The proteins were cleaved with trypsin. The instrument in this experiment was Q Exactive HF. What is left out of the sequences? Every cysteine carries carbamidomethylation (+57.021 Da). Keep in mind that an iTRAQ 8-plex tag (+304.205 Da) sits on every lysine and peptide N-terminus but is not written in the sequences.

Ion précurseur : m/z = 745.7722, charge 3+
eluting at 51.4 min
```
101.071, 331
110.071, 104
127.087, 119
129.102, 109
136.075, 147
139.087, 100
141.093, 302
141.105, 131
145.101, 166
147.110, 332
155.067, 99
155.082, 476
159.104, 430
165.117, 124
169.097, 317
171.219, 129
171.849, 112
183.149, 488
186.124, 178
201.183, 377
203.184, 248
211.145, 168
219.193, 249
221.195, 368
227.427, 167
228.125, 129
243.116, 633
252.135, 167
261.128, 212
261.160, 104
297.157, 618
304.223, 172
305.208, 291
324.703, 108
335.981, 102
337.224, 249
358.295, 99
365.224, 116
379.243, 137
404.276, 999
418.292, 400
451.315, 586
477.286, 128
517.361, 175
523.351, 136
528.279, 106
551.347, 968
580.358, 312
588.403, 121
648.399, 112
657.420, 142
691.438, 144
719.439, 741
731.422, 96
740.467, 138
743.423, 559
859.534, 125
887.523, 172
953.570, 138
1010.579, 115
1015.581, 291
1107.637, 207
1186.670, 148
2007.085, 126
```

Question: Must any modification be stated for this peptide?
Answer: No, nothing to report.

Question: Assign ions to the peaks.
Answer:
- 451.32: y1
- 580.36: y2
- 743.42: y3
- 953.57: y5
- 477.29: y5 2+
- 1010.58: y6
- 1107.64: y7
- 404.28: b1
- 551.35: b2
- 648.40: b3
- 719.44: b4
- 887.52: b6
- 1015.58: b7
- 523.35: a2
- 691.44: a4
- 859.53: a6
- 252.14: internal PGP
- 297.16: internal PAQ
- 528.28: internal PGPIY
- 101.07: imm Q
- 136.08: imm Y

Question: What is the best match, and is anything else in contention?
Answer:
  VFPAPAQLPGPIYEK (99%)